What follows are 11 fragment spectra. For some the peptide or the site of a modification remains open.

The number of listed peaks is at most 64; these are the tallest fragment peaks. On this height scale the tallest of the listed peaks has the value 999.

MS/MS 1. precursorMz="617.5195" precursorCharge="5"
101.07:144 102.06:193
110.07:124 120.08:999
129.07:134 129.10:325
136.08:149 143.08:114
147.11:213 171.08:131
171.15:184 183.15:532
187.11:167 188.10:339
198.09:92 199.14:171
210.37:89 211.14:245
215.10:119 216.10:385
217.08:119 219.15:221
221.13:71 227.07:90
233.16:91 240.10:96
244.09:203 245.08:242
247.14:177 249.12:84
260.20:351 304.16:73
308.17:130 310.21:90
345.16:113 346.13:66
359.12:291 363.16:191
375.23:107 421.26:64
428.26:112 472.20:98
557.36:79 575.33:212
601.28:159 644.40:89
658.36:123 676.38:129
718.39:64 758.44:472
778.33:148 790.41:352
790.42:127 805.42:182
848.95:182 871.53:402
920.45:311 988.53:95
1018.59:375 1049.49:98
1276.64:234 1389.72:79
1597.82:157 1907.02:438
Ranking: {"GRLTFTEDEQPIVAHIWGDKPENFRK": "99%"}
Interpreted peaks:
y(1)	147.11
y(6)	790.42
y(10)	1276.64
y(11)	1389.72
y(13)	1597.82
y(14)++	848.95
y(16)	1907.02
b(4)	428.26
b(5)	575.33
b(6)	676.38
b(7)	805.42
b(8)	920.45
b(9)	1049.49
y(1)-H2O	129.10
y(13)-H2O++	790.41
b(6)-H2O	658.36
int. VAH	308.17
int. PIV	310.21
int. IVAH	421.26
Imm-Q	101.07
Imm-E	102.06
Imm-H	110.07
Imm-F	120.08

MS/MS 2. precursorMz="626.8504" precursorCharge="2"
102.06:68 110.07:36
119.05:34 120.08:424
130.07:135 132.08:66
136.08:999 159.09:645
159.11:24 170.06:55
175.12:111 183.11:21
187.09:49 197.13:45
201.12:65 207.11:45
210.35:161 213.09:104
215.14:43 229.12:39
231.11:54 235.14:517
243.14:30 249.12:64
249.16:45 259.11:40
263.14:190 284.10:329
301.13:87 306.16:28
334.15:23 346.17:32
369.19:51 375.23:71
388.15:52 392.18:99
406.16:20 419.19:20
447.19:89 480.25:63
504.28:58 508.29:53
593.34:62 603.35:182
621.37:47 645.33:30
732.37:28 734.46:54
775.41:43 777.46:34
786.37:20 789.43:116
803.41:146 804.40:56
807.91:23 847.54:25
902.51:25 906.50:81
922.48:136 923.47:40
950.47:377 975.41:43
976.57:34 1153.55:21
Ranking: {"EFELLLYLGR": "99%"}
Interpreted peaks:
y(1)	175.12
y(4)	508.29
y(5)	621.37
y(6)	734.46
y(7)	847.54
y(8)	976.57
b(3)	406.16
b(2)-H2O	259.11
b(3)-H2O	388.15
a(1)	102.06
a(2)	249.12
Imm-F	120.08
Imm-Y	136.08

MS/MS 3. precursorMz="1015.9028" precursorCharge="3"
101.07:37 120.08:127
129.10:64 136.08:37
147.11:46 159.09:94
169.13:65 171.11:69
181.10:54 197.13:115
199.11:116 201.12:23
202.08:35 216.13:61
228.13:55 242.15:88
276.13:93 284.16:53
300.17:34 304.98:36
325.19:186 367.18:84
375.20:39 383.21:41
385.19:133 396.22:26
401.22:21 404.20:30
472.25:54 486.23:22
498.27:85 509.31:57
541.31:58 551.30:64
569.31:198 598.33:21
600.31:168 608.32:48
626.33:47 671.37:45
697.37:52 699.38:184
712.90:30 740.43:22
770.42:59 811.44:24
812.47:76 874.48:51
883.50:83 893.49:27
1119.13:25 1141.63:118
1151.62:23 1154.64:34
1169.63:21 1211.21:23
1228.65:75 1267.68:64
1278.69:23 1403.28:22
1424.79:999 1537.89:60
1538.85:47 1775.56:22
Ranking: {"GALPTWLAPVQFQVIPVSPAVHLDYAKK": "90%"}
Interpreted peaks:
y(1)	147.11
y(4)	509.31
y(7)	874.48
y(10)	1141.63
y(11)	1228.65
y(13)	1424.79
y(13)++	712.90
y(14)	1537.89
b(3)	242.15
b(6)	626.33
y(1)-H2O	129.10
b(6)-H2O	608.32
a(2)	101.07
int. PVS	284.16
int. PVQ	325.19
int. PTW-H2O	367.18
int. VQF	375.20
int. TWL-H2O	383.21
int. PTW	385.19
int. APVQ	396.22
int. TWL	401.22
int. TWLA	472.25
int. LPTW	498.27
int. PTWLA	569.31
int. PVQFQ	600.31
int. PVQFQV	699.38
Imm-F	120.08
Imm-Y	136.08
Imm-W	159.09

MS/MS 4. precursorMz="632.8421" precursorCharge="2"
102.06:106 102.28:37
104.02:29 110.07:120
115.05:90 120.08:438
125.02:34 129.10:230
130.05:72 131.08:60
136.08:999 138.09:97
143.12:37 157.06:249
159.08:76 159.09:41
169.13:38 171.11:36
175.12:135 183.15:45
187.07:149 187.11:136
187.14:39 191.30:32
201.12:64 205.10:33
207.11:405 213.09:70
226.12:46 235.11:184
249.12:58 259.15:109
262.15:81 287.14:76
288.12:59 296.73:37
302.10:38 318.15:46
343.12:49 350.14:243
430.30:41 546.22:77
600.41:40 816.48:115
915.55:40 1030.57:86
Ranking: {"AYDVSEAVALVK": "90%"}
Interpreted peaks:
y(4)	430.30
y(6)	600.41
y(8)	816.48
y(9)	915.55
y(10)	1030.57
b(2)	235.11
b(3)	350.14
y(1)-H2O	129.10
a(2)	207.11
int. AV-CO	143.12
int. AV	171.11
int. VS	187.11
int. SEA	288.12
Imm-E	102.06
Imm-Y	136.08

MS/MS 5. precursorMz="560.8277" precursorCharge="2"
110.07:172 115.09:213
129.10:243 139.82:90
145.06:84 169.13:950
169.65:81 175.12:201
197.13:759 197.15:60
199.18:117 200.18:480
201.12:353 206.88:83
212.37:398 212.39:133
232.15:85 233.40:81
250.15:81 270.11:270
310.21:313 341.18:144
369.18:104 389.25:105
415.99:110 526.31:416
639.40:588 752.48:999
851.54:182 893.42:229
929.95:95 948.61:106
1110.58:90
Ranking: {"GDPVIIHTLR": "99%"}
Interpreted peaks:
y(1)	175.12
y(3)	389.25
y(4)	526.31
y(5)	639.40
y(6)	752.48
y(7)	851.54
y(8)	948.61
b(3)	270.11
b(4)	369.18
a(2)	145.06
a(4)	341.18
int. PVI	310.21
Imm-H	110.07

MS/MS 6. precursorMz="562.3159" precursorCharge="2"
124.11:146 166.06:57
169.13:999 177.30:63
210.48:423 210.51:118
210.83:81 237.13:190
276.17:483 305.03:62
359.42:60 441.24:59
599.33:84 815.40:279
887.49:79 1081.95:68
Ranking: {"VHLTAPATASR": "60%", "anything else": "40%"}
Interpreted peaks:
y(9)	887.49
b(2)	237.13

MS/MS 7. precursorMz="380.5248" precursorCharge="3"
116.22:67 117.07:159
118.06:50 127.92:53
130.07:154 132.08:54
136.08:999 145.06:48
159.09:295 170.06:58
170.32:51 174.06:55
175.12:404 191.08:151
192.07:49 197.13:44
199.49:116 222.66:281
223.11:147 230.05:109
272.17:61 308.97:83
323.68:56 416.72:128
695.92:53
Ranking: {"GSYWSDLRR": "98%"}
Interpreted peaks:
y(1)	175.12
y(3)++	222.66
y(5)++	323.68
y(6)++	416.72
b(2)	145.06
a(2)	117.07
Imm-Y	136.08
Imm-W	159.09

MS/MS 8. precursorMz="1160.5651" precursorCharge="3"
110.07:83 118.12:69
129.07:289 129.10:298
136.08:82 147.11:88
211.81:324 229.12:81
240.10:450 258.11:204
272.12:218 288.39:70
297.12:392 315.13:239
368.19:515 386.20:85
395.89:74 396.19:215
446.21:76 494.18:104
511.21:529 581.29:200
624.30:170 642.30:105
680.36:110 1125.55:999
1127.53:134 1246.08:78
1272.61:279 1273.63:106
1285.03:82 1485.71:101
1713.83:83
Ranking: {"EQGVDLIDC[+71.0371]SSGALVHADINVFPGYQVSFAEK": "90%"}
Interpreted peaks:
y(1)	147.11
y(5)	581.29
y(6)	680.36
y(10)	1125.55
y(11)	1272.61
y(13)	1485.71
y(15)	1713.83
b(2)	258.11
b(3)	315.13
b(6)	642.30
y(1)-H2O	129.10
b(2)-H2O	240.10
b(3)-H2O	297.12
b(4)-H2O	396.19
b(5)-H2O	511.21
b(6)-H2O	624.30
b(24)-H2O++	1246.08
int. GA	129.07
int. DL	229.12
int. GVD	272.12
Imm-H	110.07
Imm-Y	136.08

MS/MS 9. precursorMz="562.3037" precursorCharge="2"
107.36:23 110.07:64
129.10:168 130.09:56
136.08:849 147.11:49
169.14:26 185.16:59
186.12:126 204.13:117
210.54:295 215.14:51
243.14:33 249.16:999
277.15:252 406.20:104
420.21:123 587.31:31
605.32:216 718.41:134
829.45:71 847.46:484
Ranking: {"YIEIGKSEGK": "99%"}
Interpreted peaks:
y(1)	147.11
y(2)	204.13
y(4)	420.21
y(6)	605.32
y(7)	718.41
y(8)	847.46
b(2)	277.15
b(3)	406.20
y(1)-H2O	129.10
y(1)-NH3	130.09
y(2)-H2O	186.12
y(6)-H2O	587.31
y(8)-H2O	829.45
a(2)	249.16
int. IE-CO	215.14
int. IE	243.14
Imm-Y	136.08

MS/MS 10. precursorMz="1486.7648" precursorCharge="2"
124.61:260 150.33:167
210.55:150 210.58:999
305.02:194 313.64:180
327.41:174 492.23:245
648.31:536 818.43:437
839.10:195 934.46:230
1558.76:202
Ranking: {"GQTQALSVC[+71.0371]TLGALGDVQILDGLGVEESK": "60%", "anything else": "40%"}
Interpreted peaks:
y(4)	492.23
y(6)	648.31
y(8)	818.43

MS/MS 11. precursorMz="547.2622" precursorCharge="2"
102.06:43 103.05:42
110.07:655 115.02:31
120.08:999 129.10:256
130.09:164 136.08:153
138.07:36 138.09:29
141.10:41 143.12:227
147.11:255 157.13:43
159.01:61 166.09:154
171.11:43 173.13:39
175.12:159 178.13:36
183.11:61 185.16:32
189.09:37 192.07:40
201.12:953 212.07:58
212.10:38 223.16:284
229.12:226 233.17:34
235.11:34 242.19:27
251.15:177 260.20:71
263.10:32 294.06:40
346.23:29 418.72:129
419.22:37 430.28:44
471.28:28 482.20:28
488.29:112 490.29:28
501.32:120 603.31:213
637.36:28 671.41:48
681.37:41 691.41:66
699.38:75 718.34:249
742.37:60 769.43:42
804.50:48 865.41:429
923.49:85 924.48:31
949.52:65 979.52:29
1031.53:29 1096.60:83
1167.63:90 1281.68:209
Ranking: {"DLFDDAIER": "99%"}
Interpreted peaks:
y(1)	175.12
y(4)	488.29
y(5)	603.31
y(6)	718.34
y(7)	865.41
b(2)	229.12
a(2)	201.12
int. FD-CO	235.11
int. FD	263.10
Imm-E	102.06
Imm-F	120.08

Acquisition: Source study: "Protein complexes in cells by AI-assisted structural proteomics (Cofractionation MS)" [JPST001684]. The sample material stems from Bacillus subtilis subsp. subtilis str. 168. Enzymatic digestion was performed using trypsin. Instrument: Q Exactive.